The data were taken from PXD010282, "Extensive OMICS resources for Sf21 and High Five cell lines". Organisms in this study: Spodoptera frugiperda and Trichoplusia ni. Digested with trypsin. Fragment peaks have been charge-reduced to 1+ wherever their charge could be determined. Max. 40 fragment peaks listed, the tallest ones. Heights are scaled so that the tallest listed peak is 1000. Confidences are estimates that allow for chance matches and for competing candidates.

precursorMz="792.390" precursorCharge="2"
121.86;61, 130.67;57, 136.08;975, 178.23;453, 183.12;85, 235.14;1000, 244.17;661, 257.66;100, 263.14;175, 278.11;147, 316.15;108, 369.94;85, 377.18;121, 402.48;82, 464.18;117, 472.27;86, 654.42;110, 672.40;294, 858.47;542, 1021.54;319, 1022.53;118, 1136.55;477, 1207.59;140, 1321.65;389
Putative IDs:
- VYNADYWTVDLPK - 99%
PTMs: none
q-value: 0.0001
Measured neutral mass: 1582.765 Da
Order not shown by the fragments: V1-Y2, T8-V9, D10-L11, P12-K13
Explained peaks:
Y immonium	136.08
a2	235.14
y2	244.17
b2	263.14
YN internal	278.11
TVD internal	316.15
b3	377.18
YNAD internal	464.18
y4	472.27
y6	672.40
y7	858.47
y8	1021.54
y9	1136.55
y10	1207.59
y11	1321.65